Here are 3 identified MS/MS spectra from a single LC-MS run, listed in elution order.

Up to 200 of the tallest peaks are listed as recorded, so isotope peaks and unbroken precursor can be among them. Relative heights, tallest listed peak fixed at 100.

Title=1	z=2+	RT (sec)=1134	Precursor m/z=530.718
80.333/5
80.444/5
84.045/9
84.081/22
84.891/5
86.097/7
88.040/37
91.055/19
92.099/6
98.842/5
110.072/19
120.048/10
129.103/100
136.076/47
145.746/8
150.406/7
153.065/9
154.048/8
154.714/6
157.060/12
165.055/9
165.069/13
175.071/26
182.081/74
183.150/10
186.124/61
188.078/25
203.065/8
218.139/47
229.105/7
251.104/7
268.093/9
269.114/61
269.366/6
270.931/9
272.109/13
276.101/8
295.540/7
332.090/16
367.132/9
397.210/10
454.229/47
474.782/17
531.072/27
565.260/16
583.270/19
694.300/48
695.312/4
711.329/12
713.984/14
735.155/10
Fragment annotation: 182.081: y1 +Y, 269.114: y2 +S, 397.210: y3 +K, 454.229: y4 +G, 583.270: y5 +E, 711.329: y6 +Q, 203.065: b2 +DS, 251.104: y2-H2O, 565.260: y5-H2O, 694.300: y6-NH3, 332.090: b3-H2O, 88.040: a1, 175.071: a2, 186.124: int. GK, 276.101: int. M[Oxidation]Q, 84.045: Imm-E-H2O, 84.081: Imm-K-NH3, 136.076: Imm-Y
Leading candidate: DSM[Oxidation]QEGKSY 99%
Bonds covered: 7 of 8; Order not shown by the fragments: D1-S2

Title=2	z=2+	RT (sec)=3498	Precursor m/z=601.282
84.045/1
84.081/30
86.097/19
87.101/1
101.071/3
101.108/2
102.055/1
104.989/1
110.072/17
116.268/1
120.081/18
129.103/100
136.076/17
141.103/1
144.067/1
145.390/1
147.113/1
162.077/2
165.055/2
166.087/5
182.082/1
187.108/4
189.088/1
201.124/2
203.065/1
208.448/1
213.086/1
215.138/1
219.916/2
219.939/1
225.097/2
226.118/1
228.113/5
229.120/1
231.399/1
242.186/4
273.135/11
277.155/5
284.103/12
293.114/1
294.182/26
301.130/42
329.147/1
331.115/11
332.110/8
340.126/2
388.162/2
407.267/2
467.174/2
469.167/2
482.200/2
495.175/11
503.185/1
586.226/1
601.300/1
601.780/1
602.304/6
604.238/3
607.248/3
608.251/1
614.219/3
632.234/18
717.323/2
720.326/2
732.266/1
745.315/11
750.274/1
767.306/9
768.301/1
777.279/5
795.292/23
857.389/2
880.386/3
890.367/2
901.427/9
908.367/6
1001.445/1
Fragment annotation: 166.087: y1 +F, 294.182: y2 +K, 407.267: y3 +I, 901.427: y7, 301.130: b2 +YH, 388.162: b3 +S, 503.185: b4 +D, 632.234: b5 +E, 795.292: b6 +Y, 908.367: b7 +I, 277.155: y2-NH3, 614.219: b5-H2O, 777.279: b6-H2O, 890.367: b7-H2O, 273.135: a2, 604.238: a5, 880.386: a7, 203.065: int. SD, 225.097: int. HS, 242.186: int. IK, 293.114: int. EY, 332.110: int. SDE, 340.126: int. HSD, 469.167: int. HSDE, 495.175: int. SDEY, 84.045: Imm-E-H2O, 84.081: Imm-K-NH3, 86.097: Imm-L/I, 101.108: Imm-K, 102.055: Imm-E, 110.072: Imm-H, 120.081: Imm-F, 136.076: Imm-Y, 87.101: Imm-L/I isotope
Leading candidate: YHSDEYIKF 99%
Bonds covered: 7 of 8; Order not shown by the fragments: Y1-H2

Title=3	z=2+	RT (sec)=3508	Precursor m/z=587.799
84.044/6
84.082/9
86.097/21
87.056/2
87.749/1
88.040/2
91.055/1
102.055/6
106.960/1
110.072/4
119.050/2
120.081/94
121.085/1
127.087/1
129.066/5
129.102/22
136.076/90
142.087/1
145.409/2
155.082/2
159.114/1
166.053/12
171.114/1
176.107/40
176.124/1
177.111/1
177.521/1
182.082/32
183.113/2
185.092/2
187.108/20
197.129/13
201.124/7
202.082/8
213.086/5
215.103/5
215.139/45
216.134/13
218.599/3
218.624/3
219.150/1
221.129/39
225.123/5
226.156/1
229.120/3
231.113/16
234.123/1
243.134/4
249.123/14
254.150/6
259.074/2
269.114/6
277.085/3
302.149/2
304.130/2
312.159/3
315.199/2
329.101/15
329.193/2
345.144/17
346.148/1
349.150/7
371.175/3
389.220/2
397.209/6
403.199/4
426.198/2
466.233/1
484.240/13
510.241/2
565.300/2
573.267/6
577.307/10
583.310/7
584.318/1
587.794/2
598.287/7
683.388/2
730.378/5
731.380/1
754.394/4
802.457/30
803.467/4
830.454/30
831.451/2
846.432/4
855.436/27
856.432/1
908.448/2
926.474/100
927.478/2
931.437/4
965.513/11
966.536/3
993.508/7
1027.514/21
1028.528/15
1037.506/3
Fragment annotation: 182.082: y1 +Y, 345.144: y2 +Y, 598.287: y5 +PGV, 754.394: y6 +R, 855.436: y7 +T, 926.474: y8 +A, 1027.514: y9 +T, 249.123: b2 +FT, 577.307: b5 +ATR, 830.454: b8 +PGV, 993.508: b9 +Y, 231.113: b2-H2O, 302.149: b3-H2O, 403.199: b4-H2O, 221.129: a2, 802.457: a8, 587.794: precursor 2+, 127.087: int. PG-CO, 155.082: int. PG, 254.150: int. PGV, 329.193: int. ATR, 120.081: Imm-F, 136.076: Imm-Y, 121.085: Imm-F isotope, 346.148: y2 isotope, 803.467: a8 isotope, 831.451: b8 isotope, 856.432: y7 isotope, 927.478: y8 isotope
Leading candidate: FTATRPGVYY 99%
Bonds covered: 7 of 9; Order not shown by the fragments: P6-V8

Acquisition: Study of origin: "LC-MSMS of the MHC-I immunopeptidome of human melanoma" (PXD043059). Biological source: Homo sapiens. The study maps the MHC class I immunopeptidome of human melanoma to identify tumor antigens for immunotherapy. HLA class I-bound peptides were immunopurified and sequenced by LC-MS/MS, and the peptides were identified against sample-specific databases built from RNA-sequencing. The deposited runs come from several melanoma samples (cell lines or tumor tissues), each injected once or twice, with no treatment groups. Recorded for this sample: extract: MHC class I immunoprecipitated peptides. The workflow contained no protease digestion step. Acquired on orbitrap.